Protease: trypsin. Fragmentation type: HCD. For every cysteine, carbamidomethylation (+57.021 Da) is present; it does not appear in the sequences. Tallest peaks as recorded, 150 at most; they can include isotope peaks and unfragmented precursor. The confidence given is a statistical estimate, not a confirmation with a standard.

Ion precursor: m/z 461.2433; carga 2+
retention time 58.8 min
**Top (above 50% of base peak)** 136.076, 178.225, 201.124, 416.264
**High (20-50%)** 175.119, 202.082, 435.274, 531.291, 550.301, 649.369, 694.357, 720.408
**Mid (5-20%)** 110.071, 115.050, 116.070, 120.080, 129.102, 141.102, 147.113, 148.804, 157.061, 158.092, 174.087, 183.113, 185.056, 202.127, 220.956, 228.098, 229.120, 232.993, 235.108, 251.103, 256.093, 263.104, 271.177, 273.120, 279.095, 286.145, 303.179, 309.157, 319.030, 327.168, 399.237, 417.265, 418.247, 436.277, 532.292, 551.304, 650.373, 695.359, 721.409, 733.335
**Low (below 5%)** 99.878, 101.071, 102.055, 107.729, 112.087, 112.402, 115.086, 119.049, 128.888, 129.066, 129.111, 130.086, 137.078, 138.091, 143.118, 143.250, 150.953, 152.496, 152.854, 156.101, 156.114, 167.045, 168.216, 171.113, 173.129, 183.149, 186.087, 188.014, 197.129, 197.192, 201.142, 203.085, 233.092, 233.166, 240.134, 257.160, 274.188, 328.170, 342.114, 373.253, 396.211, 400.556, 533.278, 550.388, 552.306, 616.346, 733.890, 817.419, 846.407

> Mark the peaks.
112.087 = imm(R-NH3), 120.080 = imm(F), 158.092 = y1-NH3, 174.087 = a2, 175.119 = y1, 185.056 = b2-NH3, 202.082 = b2, 203.085 = b2 13C, 256.093 = b3-NH3, 271.177 = y2-NH3, 273.120 = b3, 417.265 = y3-H2O, 418.247 = y3-NH3, 435.274 = y3, 436.277 = y3 13C, 532.292 = y4-H2O, 533.278 = y4-NH3, 550.301 = y4, 551.304 = y4 13C, 552.306 = y4 13C2, 649.369 = y5, 650.373 = y5 13C, 720.408 = y6, 721.409 = y6 13C, 817.419 = y7-NH3

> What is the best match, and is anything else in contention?
- SNAVDFLR (confidence 0.99)

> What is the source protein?
PWWP domain-containing protein 3 (PDP3, Q9FNE4), residues 613 to 620; number of other genes with the same peptide: 4.

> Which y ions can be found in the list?
y1, y3, y4, y5 and y6.